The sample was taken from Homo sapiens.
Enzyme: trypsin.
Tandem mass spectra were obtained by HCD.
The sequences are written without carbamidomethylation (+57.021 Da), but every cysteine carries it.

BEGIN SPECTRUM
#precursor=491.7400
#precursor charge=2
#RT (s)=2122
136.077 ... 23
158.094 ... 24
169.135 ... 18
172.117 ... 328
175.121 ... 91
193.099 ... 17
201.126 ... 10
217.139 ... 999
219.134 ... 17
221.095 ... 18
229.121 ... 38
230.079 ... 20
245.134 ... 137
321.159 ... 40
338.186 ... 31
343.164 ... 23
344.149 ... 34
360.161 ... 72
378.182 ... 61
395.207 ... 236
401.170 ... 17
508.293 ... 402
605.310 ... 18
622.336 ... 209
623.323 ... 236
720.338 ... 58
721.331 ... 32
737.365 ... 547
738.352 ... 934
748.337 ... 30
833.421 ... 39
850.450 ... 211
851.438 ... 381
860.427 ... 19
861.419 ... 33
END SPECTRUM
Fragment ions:
- y1 +R, 175.121
- y2 +Y, 338.186
- y3 +G, 395.207
- y4 +L, 508.293
- y5 +N(+0.98), 623.323
- y6 +D, 738.352
- y7 +L, 851.438
- b2 +ML, 245.134
- b3 +D, 360.161
- y1-17, 158.094
- y2-17, 321.159
- y3-17, 378.182
- y6-18, 720.338
- y6-17, 721.331
- y7-18, 833.421
- a2, 217.139
- int(GY-28), 193.099
- int(LD-28), 201.126
- int(GY), 221.095
- int(LD), 229.121
- int(LDN(+0.98)), 344.149
- int(DN(+0.98)LG), 401.170
- imm. Y, 136.077
Sequence: MLDN(+0.98)LGYR [99%]
Error: +6.6 ppm; Backbone bonds with an ion: 7 of 7